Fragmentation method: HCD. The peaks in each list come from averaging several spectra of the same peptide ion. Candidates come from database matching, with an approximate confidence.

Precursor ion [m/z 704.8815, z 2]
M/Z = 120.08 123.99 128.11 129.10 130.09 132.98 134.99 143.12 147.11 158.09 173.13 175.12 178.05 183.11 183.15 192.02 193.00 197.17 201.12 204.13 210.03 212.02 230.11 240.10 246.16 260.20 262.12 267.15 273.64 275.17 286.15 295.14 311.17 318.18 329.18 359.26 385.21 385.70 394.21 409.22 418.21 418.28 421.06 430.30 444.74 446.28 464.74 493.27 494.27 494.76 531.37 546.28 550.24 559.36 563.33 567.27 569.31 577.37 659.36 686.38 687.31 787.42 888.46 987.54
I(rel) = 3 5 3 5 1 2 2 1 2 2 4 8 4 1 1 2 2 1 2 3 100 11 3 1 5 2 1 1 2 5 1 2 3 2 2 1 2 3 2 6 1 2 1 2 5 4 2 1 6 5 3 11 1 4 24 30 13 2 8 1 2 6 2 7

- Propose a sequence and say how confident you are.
  - AGHRVTQLHYAR [high, 99%]

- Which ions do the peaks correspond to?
  y1-NH3 = 158.09; y1 = 175.12; y2 = 246.16; internal VTQ-H2O = 311.17; internal VTQ = 329.18; y6-NH3(2+) = 385.70; y6(2+) = 394.21; y3 = 409.22; y7(2+) = 444.74; y8(2+) = 494.27; y4 = 546.28; y5 = 659.36; y6 = 787.42; y7 = 888.46; y8 = 987.54

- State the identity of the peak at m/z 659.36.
  Assignment for m/z 659.36: y5, i.e. the last 5 residues (LHYAR), charge 1+.